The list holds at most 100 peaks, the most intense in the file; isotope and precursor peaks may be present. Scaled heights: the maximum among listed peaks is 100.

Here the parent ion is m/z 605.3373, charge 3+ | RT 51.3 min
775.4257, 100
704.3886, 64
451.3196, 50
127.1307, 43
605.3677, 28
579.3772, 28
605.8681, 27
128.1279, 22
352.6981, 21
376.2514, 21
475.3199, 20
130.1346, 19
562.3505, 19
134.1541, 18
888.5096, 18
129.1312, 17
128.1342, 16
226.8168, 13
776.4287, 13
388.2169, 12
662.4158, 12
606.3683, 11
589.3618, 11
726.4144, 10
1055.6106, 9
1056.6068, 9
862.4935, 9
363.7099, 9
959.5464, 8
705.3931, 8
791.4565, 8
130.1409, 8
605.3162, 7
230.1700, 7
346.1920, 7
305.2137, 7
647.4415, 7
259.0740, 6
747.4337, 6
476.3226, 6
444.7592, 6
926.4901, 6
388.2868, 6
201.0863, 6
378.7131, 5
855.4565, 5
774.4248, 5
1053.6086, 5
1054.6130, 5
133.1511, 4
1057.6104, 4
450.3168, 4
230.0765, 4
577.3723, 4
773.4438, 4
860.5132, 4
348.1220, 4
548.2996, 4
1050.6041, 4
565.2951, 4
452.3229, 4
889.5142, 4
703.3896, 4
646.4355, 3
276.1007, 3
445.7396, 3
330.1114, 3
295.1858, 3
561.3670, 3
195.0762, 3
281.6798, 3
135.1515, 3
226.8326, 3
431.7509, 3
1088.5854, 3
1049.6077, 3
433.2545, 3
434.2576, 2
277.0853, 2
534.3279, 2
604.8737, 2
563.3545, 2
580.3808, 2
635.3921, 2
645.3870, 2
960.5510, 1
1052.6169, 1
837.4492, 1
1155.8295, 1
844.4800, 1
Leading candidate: [+304.2071]-AVNDAIAEM[+15.9949]QK[+304.2071]
Est. probability: 99%
Modifications: a TMTpro tag on the N-terminus, oxidation on M9 and a TMTpro tag on K11
Elemental formula: C65[13C]14H134N16[15N]4O25S
Calculated monoisotopic mass: 1812.9901 Da
Error: -0.0 ppm
Explained intensity: 71%
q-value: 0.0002
Observed mass: 1812.990 Da
Assignments: 451.3196 y1; 579.3772 y2; 726.4144 y3; 363.7099 y3^2; 855.4565 y4; 926.4901 y5; 376.2514 b1; 475.3199 b2; 589.3618 b3; 704.3886 b4; 775.4257 b5; 888.5096 b6; 959.5464 b7; 1088.5854 b8; 562.3505 y2-17; 281.6798 y2-17^2; 662.4158 y3-64; 791.4565 y4-64; 837.4492 y4-18; 862.4935 y5-64; 561.3670 a3; 747.4337 a5; 860.5132 a6; 201.0863 int(AE); 230.0765 int(ND); 259.0740 int(EM[+15.9949]-18); 276.1007 int(M[+15.9949]Q); 277.0853 int(EM[+15.9949]); 330.1114 int(AEM[+15.9949]-18); 348.1220 int(AEM[+15.9949]); 305.2137 intact tag; 127.1307 tag reporter; 128.1279 tag reporter; 128.1342 tag reporter; 129.1312 tag reporter; 130.1346 tag reporter; 130.1409 tag reporter; 133.1511 tag reporter; 134.1541 tag reporter; 135.1515 tag reporter; 452.3229 y1 13C; 476.3226 b2 13C; 563.3545 y2-17 13C; 580.3808 y2 13C; 705.3931 b4 13C; 776.4287 b5 13C; 889.5142 b6 13C; 960.5510 b7 13C

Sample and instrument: The digesting enzyme was trypsin. Measurements were performed with Orbitrap Fusion Lumos as the instrument.